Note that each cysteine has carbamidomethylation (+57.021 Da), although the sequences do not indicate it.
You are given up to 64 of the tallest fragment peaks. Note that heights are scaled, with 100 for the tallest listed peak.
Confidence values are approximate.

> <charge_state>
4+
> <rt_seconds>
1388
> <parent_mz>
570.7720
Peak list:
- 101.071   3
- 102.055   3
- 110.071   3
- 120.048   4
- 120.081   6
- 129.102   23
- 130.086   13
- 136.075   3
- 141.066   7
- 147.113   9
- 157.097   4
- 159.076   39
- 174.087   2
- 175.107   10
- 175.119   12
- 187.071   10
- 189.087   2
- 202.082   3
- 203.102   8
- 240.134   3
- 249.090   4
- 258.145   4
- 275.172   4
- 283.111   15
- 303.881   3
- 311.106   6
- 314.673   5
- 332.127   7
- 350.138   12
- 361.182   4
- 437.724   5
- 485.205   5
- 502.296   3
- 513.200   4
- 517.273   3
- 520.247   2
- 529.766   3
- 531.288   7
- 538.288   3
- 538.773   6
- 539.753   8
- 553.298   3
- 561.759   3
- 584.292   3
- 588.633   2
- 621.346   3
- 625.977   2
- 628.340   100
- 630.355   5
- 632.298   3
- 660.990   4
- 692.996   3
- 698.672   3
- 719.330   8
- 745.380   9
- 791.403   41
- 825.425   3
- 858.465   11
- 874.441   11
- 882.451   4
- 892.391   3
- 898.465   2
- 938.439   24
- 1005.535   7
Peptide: DANSENCNKNKFLDQNLQK [near certain]
Formula: C93H150N30O35S
Calculated mass: 2279.0601 Da
Precursor error: -0.5 ppm
Source protein: Desmoplakin (DSP, P15924)
Taxon: Homo sapiens
Neutral mass: 2279.059 Da
Order not fixed by the main ion series: D1-A2, N3-E5, C7-K11, N16-L17
Explained peaks:
y1: 147.113
y2: 275.172
y4: 502.296
y5: 630.355
y6: 745.380
y7: 858.465
y8: 1005.535
y13^2: 825.425
y14^2: 882.451
y14^3: 588.633
y17^3: 698.672
b2: 187.071
y1-H2O: 129.102
y1-NH3: 130.086
y2-NH3: 258.145
a2: 159.076
immonium Q: 101.071
immonium E: 102.055
immonium F: 120.081

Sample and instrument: The biological source of the sample is Homo sapiens. Recorded for this sample: material: right atrium biopsy; clinical group: mitral valve regurgitation; fraction: 1. Protease: trypsin. Acquisition details: instrument Q Exactive, fragmentation HCD.